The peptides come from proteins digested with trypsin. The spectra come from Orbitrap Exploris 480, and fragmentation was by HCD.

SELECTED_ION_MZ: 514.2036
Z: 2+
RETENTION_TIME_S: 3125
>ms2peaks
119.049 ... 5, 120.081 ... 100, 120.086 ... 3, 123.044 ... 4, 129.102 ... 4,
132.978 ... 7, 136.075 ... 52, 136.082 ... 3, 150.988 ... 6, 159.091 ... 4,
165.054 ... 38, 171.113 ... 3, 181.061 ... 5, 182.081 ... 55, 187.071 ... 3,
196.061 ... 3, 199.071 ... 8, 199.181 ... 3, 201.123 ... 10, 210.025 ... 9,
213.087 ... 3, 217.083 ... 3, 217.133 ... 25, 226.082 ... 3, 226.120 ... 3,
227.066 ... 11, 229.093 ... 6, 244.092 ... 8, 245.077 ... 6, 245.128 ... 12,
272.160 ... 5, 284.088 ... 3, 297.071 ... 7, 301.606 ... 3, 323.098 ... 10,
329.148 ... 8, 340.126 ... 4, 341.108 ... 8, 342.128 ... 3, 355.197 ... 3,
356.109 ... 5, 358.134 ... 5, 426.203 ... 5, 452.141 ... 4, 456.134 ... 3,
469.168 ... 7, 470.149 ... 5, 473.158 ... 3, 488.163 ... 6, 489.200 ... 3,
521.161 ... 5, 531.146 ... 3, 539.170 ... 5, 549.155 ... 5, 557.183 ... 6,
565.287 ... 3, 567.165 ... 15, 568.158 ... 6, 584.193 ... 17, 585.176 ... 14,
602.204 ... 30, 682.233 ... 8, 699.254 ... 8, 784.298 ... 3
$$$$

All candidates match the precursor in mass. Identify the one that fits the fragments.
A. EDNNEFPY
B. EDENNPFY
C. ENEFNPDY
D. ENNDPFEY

Candidate B: EDENNPFY.

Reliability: high
Interpreted peaks: F immonium 120.081 | Y immonium 136.075 | y1 182.081 | a2 217.083 | internal PF-CO 217.133 | internal EN-H2O 226.082 | b2-H2O 227.066 | internal NN 229.093 | internal EN 244.092 | b2 245.077 | internal PF 245.128 | y2 329.148 | internal ENN-H2O 340.126 | b3-H2O 356.109 | internal ENN 358.134 | y3 426.203 | b4-H2O 470.149 | internal DENN 473.158 | b4 488.163 | b5-H2O 584.193 | b5-NH3 585.176 | b5 602.204 | b6-NH3 682.233 | b6 699.254